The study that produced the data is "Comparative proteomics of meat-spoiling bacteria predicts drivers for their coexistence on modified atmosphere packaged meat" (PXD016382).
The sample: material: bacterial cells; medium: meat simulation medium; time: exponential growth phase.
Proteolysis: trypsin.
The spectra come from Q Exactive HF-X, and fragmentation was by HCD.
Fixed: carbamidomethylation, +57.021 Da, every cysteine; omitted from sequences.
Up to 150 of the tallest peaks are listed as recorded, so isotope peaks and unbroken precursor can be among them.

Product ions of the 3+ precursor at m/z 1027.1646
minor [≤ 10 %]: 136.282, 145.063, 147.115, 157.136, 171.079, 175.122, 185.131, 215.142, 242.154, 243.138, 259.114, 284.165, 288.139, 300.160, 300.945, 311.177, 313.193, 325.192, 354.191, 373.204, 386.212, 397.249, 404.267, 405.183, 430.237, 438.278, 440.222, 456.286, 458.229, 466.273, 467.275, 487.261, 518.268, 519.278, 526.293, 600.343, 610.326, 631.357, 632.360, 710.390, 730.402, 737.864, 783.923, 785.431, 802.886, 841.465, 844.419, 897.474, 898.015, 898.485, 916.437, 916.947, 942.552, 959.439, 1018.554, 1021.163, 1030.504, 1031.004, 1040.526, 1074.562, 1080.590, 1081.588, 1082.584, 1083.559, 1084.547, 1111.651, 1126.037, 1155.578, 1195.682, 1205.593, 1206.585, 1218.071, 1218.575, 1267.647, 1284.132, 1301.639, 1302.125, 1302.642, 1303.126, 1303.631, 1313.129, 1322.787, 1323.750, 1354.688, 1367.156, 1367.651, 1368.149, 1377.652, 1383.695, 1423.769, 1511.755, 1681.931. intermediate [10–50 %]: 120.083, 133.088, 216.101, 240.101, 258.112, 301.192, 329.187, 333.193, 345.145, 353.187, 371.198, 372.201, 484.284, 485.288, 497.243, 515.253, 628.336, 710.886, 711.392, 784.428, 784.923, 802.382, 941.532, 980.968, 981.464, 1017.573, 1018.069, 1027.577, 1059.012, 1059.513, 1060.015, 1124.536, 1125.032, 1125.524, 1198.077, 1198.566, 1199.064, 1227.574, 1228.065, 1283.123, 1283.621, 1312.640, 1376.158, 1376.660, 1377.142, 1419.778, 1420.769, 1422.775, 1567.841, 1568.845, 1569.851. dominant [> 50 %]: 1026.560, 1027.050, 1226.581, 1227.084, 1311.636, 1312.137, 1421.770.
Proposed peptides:
1. SGAIEGLGFMGVELDEALNQSNENRDSAR 0.99
Calculated monoisotopic mass: 3078.4313 Da; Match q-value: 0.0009; Taxon: Brochothrix thermosphacta; Neutral mass: 3078.472 Da; Residues the ladder does not order: S1-G2, L14-D15, A17-D26, S27-A28
Fragment matches: 175.122 y1 | 333.193 y3 | 737.864 y13++ | 802.382 y14++ | 916.437 y16++ | 980.968 y17++ | 1030.504 y18++ | 1059.012 y19++ | 1124.536 y20++ | 1198.077 y21++ | 1226.581 y22++ | 1283.123 y23++ | 1311.636 y24++ | 1376.158 y25++ | 145.063 b2 | 216.101 b3 | 329.187 b4 | 458.229 b5 | 515.253 b6 | 628.336 b7 | 1218.071 y22-NH3++ | 1367.156 y25-H2O++ | 311.177 b4-H2O | 440.222 b5-H2O | 497.243 b6-H2O | 610.326 b7-H2O | 301.192 a4 | 430.237 a5 | 487.261 a6 | 600.343 a7 | 1021.163 p-H2O+++ | 157.136 int(AI-CO) | 185.131 int(AI) | 215.142 int(IE-CO) | 242.154 int(GAI) | 243.138 int(IE) | 300.160 int(IEG) | 371.198 int(GAIE) | 120.083 F immonium | 372.201 int(GAIE) M+1 | 373.204 int(GAIE) M+2 | 802.886 y14++ M+1 | 916.947 y16++ M+1 | 981.464 y17++ M+1 | 1031.004 y18++ M+1 | 1059.513 y19++ M+1 | 1060.015 y19++ M+2 | 1125.032 y20++ M+1 | 1218.575 y22-NH3++ M+1 | 1227.084 y22++ M+1 | 1283.621 y23++ M+1 | 1284.132 y23++ M+2 | 1312.137 y24++ M+1 | 1312.640 y24++ M+2 | 1367.651 y25-H2O++ M+1 | 1368.149 y25-H2O++ M+2 | 1376.660 y25++ M+1